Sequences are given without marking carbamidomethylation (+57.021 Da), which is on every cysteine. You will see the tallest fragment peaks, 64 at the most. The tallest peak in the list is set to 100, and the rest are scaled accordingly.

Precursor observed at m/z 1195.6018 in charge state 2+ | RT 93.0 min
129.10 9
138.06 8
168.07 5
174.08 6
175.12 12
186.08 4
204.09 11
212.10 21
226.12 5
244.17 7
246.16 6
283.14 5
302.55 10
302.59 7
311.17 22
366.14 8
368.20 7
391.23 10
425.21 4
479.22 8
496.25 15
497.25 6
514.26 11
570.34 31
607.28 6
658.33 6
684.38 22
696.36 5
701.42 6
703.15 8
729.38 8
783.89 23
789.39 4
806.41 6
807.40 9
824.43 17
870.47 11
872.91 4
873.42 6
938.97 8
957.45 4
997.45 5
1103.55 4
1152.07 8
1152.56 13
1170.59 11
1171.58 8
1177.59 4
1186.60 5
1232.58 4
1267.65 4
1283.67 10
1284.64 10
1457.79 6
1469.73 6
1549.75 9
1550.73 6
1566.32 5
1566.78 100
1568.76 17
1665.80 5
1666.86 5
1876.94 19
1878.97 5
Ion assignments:
  175.12 y1 +R
  246.16 y2 +A
  570.34 y5 +PNI
  684.38 y6 +N
  870.47 y8 +SV
  1170.59 y11 +GGW
  1284.64 y12 +N
  1469.73 y14 +GQ
  1566.78 y15 +P
  783.89 y15^2+
  1876.94 y18 +PNV
  938.97 y18^2+
  1152.07 y23^2+
  514.26 b6
  824.43 b9 +PNV
  1549.75 y15-NH3
  311.17 b3-H2O
  368.20 b4-H2O
  425.21 b5-H2O
  496.25 b6-H2O
  806.41 b9-H2O
  807.40 b9-NH3
  1186.60 parent-H2O^2+
  212.10 int(PN)
  226.12 int(GAP)
  283.14 int(APN)
Call: SLQGGAPNVPGQNGGWSVNPNIAR [highly likely]
Modified residues: none; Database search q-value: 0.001; Precursor neutral mass: 2389.189 Da

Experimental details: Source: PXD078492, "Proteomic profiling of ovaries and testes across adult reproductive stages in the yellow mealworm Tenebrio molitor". The biological source of the sample is Tenebrio molitor. Recorded for this sample: material: ovary; time: 1 days post-eclosion. Enzymatic digestion was performed using trypsin. For these measurements the instrument was Q Exactive HF and fragmentation was done by HCD.